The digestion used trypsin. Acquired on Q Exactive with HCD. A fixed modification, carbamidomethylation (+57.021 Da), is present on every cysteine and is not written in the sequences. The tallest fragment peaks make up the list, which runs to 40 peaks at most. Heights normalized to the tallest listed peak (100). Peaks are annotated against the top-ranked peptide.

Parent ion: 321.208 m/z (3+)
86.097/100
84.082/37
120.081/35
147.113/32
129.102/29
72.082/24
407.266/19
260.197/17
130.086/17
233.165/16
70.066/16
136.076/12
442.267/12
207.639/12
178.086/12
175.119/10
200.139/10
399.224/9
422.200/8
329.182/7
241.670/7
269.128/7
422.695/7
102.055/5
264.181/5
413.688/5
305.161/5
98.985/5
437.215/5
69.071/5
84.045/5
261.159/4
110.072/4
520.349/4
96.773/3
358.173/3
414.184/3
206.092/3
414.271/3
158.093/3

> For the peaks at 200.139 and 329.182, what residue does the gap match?
gap=129.043; residue=glutamate (E); residue mass=129.043

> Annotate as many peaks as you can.
84.05,imm E-H2O
84.08,imm K-NH3
86.10,imm L/I
102.06,imm E
120.08,imm F
129.10,y1-H2O
130.09,y1-NH3
147.11,y1
200.14,b2
233.17,internal LF-CO
260.20,y2
261.16,internal LF
329.18,b3
407.27,y3
414.27,a4
442.27,b4
520.35,y4

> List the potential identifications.
AKEILFLK
Confidence in the match: high, 99%

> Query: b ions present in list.
b2, b3 and b4.

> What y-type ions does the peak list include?
y1, y2, y3 and y4.

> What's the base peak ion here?
m/z 86.097: imm L/I, the immonium ion of leucine or isoleucine.